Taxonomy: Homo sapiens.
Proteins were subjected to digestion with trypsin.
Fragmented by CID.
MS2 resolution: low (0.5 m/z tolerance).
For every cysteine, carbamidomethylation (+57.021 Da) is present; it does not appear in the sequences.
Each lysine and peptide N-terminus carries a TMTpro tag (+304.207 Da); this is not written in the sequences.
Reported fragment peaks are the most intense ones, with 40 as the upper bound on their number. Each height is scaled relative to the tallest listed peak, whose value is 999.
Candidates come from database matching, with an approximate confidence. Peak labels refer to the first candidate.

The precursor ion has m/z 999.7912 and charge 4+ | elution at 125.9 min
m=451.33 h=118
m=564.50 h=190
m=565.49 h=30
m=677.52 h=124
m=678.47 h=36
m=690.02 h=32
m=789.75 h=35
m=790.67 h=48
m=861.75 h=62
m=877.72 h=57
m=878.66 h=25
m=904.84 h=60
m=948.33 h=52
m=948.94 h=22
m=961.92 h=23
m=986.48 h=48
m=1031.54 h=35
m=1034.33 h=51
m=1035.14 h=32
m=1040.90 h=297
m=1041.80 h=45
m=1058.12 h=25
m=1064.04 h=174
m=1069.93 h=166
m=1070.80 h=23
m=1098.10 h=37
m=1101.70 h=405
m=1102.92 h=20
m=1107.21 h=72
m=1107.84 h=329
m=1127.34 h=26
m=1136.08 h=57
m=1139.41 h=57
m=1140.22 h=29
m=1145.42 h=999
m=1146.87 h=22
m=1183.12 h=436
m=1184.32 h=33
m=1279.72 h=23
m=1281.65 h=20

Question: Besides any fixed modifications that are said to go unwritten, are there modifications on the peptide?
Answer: Nope.

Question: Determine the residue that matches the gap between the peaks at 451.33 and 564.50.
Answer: Spacing 113.17 -> leucine or isoleucine (L/I), residue mass 113.08.

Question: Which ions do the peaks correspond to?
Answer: 451.33 y1; 564.50 y2; 677.52 y3; 790.67 y4; 877.72 y5; 1101.70 y23(3+); 1127.34 b14(2+); 1069.93 b22(3+); 1040.90 y6 or b21(3+); 565.49 y2 isotope; 678.47 y3 isotope; 878.66 y5 isotope

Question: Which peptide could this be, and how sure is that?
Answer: {"EFIANHPDYKQDSVITDEMNYSLILK": "very high"}

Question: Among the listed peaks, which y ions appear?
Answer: y1, y2, y3, y4, y5 and y23.

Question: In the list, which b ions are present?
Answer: b14 and b22.

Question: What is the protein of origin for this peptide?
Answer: Glutamate--cysteine ligase catalytic subunit (GCLC, P48506), residues 579 to 604.